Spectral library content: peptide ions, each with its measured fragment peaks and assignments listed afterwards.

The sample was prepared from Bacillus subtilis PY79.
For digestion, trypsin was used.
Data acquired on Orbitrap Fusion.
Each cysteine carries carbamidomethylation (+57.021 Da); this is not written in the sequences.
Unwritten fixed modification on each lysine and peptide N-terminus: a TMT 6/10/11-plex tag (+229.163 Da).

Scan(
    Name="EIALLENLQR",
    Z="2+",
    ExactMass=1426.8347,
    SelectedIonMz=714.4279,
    mz_values=np.array([110.072, 120.081, 136.076, 175.119, 176.160, 188.160, 230.171, 248.182, 253.094, 259.270, 315.260, 331.219, 359.214, 376.277, 418.916, 419.250, 427.913, 428.248, 428.582, 442.261, 442.595, 442.929, 444.303, 460.586, 466.256, 466.590, 466.924, 472.298, 473.330, 489.935, 490.269, 490.603, 518.632, 530.307, 543.336, 601.343, 610.353, 656.420, 672.381, 681.391, 698.880, 734.399, 769.505, 772.434, 787.406, 796.416, 885.518, 898.548, 956.555, 1012.590, 1069.639, 1116.670, 1144.665, 1198.682, 1239.628, 1252.694, 1269.714, 1281.724, 1310.662, 1397.747, 1468.792, 1553.881, 1581.878, 1694.960]),
    intensity_values=np.array([14, 19, 5, 10, 4, 5, 37, 9, 4, 100, 3, 9, 21, 10, 5, 3, 4, 7, 4, 5, 8, 5, 5, 3, 29, 51, 34, 13, 6, 11, 20, 14, 4, 8, 16, 9, 9, 22, 3, 5, 12, 6, 11, 4, 17, 5, 4, 12, 10, 9, 11, 3, 38, 4, 10, 6, 39, 6, 3, 55, 35, 9, 17, 3]),
    label=["", "", "", "y1", "", "", "tag ion", "", "", "", "", "a1", "b1", "", "", "", "", "", "", "", "", "", "a2", "", "", "", "", "b2", "", "", "", "", "", "y4", "b3", "", "", "b4", "", "", "", "", "b5", "y6", "", "", "y7", "b6", "y8", "b7", "y9", "", "", "", "", "", "", "", "", "", "", "", "", ""]
)
Match probability: 0.99

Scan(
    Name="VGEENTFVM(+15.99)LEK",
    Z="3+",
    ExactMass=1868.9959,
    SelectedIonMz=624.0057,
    mz_values=np.array([110.071, 120.081, 136.076, 143.118, 166.087, 169.134, 175.119, 176.160, 198.088, 203.103, 230.171, 233.132, 247.112, 248.181, 259.268, 282.182, 301.245, 329.239, 340.162, 376.277, 386.261, 433.299, 458.282, 472.252, 487.309, 489.361, 505.320, 515.304, 543.290, 588.432, 602.337, 616.352, 618.404, 628.389, 631.363, 644.347, 661.376, 674.417, 701.441, 704.460, 730.397, 743.406, 758.391, 765.440, 800.510, 801.369, 813.432, 815.415, 831.443, 841.427, 859.438, 864.509, 890.474, 900.438, 947.580, 960.490, 962.485, 966.590, 978.511, 988.491, 1006.506, 1105.574, 1695.868, 1712.900]),
    intensity_values=np.array([6, 58, 7, 4, 12, 3, 6, 5, 5, 4, 39, 7, 4, 3, 100, 8, 4, 10, 3, 56, 7, 3, 3, 6, 12, 7, 60, 25, 3, 3, 4, 7, 53, 7, 5, 37, 3, 7, 53, 3, 6, 9, 49, 13, 21, 5, 7, 13, 23, 71, 84, 5, 3, 3, 3, 12, 7, 3, 18, 7, 32, 8, 4, 4]),
    label=["", "immonium F", "", "", "", "", "", "", "", "", "tag ion", "", "int(VM(+15.99))", "", "", "", "a1", "b1", "", "y1", "b2", "", "", "", "a3", "", "y2", "b3", "", "", "", "a4", "y3", "", "", "b4", "", "", "y4-CH4SO", "", "a5", "", "b5", "y4", "y5-CH4SO", "", "", "", "a6", "b6-H2O", "b6", "y5", "", "", "y6-CH4SO", "", "", "", "a7", "b7-H2O", "b7", "b8", "", ""]
)
Match probability: 0.99

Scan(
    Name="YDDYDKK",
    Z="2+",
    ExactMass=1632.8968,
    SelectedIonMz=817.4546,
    mz_values=np.array([158.136, 175.119, 176.160, 188.160, 230.171, 259.267, 317.259, 365.240, 367.272, 376.277, 393.235, 472.326, 473.329, 489.362, 506.317, 508.262, 558.383, 563.831, 575.410, 576.401, 623.290, 643.409, 655.436, 673.447, 690.437, 730.468, 733.536, 756.484, 774.496, 800.481, 848.563, 853.501, 901.380, 968.528, 1011.627, 1059.638, 1083.550, 1126.653, 1241.684, 1246.617, 1276.647, 1300.630, 1317.654, 1319.648, 1404.742, 1458.759, 1475.780]),
    intensity_values=np.array([2, 2, 4, 3, 28, 100, 4, 2, 3, 13, 2, 2, 5, 4, 2, 5, 1, 1, 5, 4, 10, 1, 1, 30, 1, 4, 11, 2, 21, 9, 1, 3, 10, 3, 5, 2, 1, 3, 2, 1, 1, 1, 2, 1, 2, 6, 27]),
    label=["", "", "", "", "tag ion", "", "", "a1", "", "y1", "b1", "", "", "", "y4^2", "b2", "", "y5^2", "", "", "b3", "", "", "", "", "", "y2", "", "", "", "y3", "", "b5", "", "y4", "", "", "y5", "y6", "", "", "", "", "", "", "", ""]
)
Match probability: 0.99

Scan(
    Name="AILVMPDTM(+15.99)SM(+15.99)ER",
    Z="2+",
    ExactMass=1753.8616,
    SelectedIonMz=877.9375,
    mz_values=np.array([110.072, 136.076, 150.091, 150.113, 175.119, 176.160, 188.160, 213.087, 230.170, 248.181, 259.267, 273.213, 296.125, 301.208, 301.244, 304.162, 314.135, 315.167, 329.239, 361.184, 376.277, 386.298, 387.200, 414.292, 457.205, 474.232, 499.382, 527.377, 531.254, 535.835, 595.252, 598.451, 614.290, 615.279, 626.446, 658.317, 672.384, 692.384, 701.457, 722.318, 757.487, 770.923, 779.416, 813.943, 838.431, 845.946, 853.371, 870.397, 934.394, 969.567, 1001.438, 1071.666, 1100.507, 1186.640, 1188.637, 1213.592, 1326.680, 1344.763, 1397.715, 1415.844, 1443.836, 1451.729, 1468.744, 1533.735]),
    intensity_values=np.array([3, 2, 2, 5, 12, 5, 6, 3, 46, 5, 100, 14, 2, 38, 3, 3, 3, 3, 2, 8, 6, 10, 2, 34, 3, 3, 5, 45, 9, 6, 7, 9, 2, 2, 39, 24, 7, 11, 4, 4, 24, 4, 4, 19, 2, 2, 2, 14, 2, 6, 12, 7, 12, 4, 2, 13, 8, 29, 3, 4, 3, 2, 20, 2]),
    label=["", "", "", "", "y1", "", "", "", "tag ion", "", "", "a1", "int(PDT-H2O)", "b1", "", "y2", "int(PDT)", "", "", "", "", "a2", "y3-CH4SO", "b2", "", "y4-CH4SO", "a3", "b3", "", "", "", "a4", "", "", "b4", "", "", "", "", "y6-CH4SO", "b5", "", "", "", "", "prec-CH4SO^2", "", "", "y8-CH4SO", "b7", "", "", "", "", "", "", "", "", "", "", "", "b11", "", ""]
)
Match probability: 0.99

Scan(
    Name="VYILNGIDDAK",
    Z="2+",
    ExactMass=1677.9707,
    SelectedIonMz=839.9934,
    mz_values=np.array([110.072, 120.081, 136.076, 157.098, 169.134, 175.119, 176.160, 178.236, 188.160, 212.104, 230.171, 248.182, 249.161, 259.269, 270.182, 301.245, 313.245, 315.262, 328.256, 329.240, 369.176, 376.277, 447.314, 464.308, 473.330, 489.361, 492.304, 562.341, 577.393, 605.388, 676.384, 718.472, 833.500, 846.490, 890.518, 943.509, 944.493, 961.517, 1074.601, 1187.688, 1232.675, 1350.746, 1503.828, 1520.858, 1678.977]),
    intensity_values=np.array([4, 3, 4, 2, 1, 2, 5, 1, 5, 2, 43, 6, 1, 100, 1, 11, 1, 1, 1, 17, 1, 14, 17, 4, 3, 1, 22, 2, 4, 13, 3, 6, 8, 14, 1, 1, 1, 8, 3, 1, 2, 1, 1, 2, 5]),
    label=["", "", "immonium Y", "", "", "", "", "", "", "", "tag ion", "", "", "", "", "a1", "", "", "", "b1", "", "y1", "y2", "a2", "", "", "b2", "y3", "a3", "b3", "", "b4", "", "", "", "y7-H2O", "y7-NH3", "y7", "y8", "y9", "b9", "y10", "", "", "prec"]
)
Match probability: 0.99

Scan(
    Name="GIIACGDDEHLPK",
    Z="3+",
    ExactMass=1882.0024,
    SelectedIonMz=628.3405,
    mz_values=np.array([102.055, 110.072, 120.081, 133.043, 136.076, 176.160, 188.160, 221.104, 223.156, 230.171, 248.181, 249.099, 251.151, 259.269, 267.110, 287.193, 315.203, 333.087, 372.282, 376.277, 380.194, 382.137, 400.277, 437.291, 447.314, 448.115, 457.299, 472.327, 473.330, 485.366, 513.361, 519.263, 556.367, 584.399, 586.415, 592.353, 600.368, 631.393, 662.406, 666.332, 670.410, 671.397, 691.420, 716.436, 723.475, 744.430, 801.451, 895.402, 916.479, 933.503, 959.522, 1015.527, 1031.505, 1058.466, 1097.601, 1098.594, 1127.661, 1132.553, 1142.538, 1160.548, 1251.603, 1269.613, 1279.598, 1297.606]),
    intensity_values=np.array([2, 37, 4, 2, 9, 2, 2, 3, 5, 22, 4, 4, 3, 58, 6, 3, 3, 2, 5, 26, 2, 2, 13, 2, 6, 3, 2, 2, 100, 2, 19, 2, 2, 19, 11, 2, 2, 4, 3, 2, 2, 2, 2, 3, 2, 9, 3, 11, 12, 2, 2, 3, 43, 2, 1, 2, 2, 15, 2, 52, 6, 9, 2, 14]),
    label=["immonium E", "immonium H", "", "immonium C(cam)", "", "", "", "", "int(HL-CO)", "tag ion", "", "int(EH-H2O)", "int(HL)", "", "int(EH)", "b1", "", "int(CGD)", "a2", "y1", "int(EHL)", "int(DEH)", "b2", "", "", "int(CGDD)", "", "", "y2", "a3", "b3", "", "", "b4", "y3", "", "", "", "", "", "", "", "", "a5", "y4", "b5", "b6", "", "b7", "", "", "", "b8", "", "", "", "", "a9", "b9-H2O", "b9", "", "a10", "b10-H2O", "b10"]
)
Match probability: 0.99